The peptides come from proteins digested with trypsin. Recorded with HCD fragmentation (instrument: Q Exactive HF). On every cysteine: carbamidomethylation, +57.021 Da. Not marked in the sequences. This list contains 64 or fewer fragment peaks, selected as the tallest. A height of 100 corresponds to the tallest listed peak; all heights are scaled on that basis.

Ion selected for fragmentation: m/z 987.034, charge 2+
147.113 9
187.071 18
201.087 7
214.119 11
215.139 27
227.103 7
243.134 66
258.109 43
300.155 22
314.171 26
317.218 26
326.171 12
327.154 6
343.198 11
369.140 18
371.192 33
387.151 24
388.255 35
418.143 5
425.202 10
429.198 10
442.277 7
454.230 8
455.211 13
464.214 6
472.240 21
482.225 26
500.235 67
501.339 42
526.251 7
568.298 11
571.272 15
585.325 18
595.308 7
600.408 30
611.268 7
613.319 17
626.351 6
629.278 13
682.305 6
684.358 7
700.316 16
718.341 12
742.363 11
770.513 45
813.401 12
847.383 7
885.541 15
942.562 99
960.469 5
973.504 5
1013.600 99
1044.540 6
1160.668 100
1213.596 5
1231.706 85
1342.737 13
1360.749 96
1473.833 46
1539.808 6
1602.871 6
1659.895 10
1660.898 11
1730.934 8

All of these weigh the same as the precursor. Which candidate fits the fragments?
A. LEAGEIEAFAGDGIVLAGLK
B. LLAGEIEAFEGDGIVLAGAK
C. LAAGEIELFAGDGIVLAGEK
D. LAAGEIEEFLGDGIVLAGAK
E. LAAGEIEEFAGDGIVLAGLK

A, i.e. LEAGEIEAFAGDGIVLAGLK. In terms of matched b and y ions, the counts are 24 for A, 1 for B, 3 for C, 7 for D and 14 for E.

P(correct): 0.99
What each peak is:
1160.668: y12
1013.600: y11
942.562: y10
1360.749: y14
1231.706: y13
500.235: b5
243.134: b2
1473.833: y15
770.513: y8
258.109: internal EAG
501.339: y5
388.255: y4
371.192: b4
600.408: y6
215.139: a2
317.218: y3
314.171: b3
482.225: b5-H2O
387.151: internal EAGE
300.155: internal GEI
472.240: a5
187.071: internal GE
585.325: a6
613.319: b6
885.541: y9
1342.737: y14-H2O
813.401: b8
1660.898: y17 M+1
742.363: b7
343.198: a4
429.198: internal GEIE
1659.895: y17
147.113: y1
1730.934: y18
201.087: internal EA
595.308: b6-H2O
1602.871: y16
960.469: b9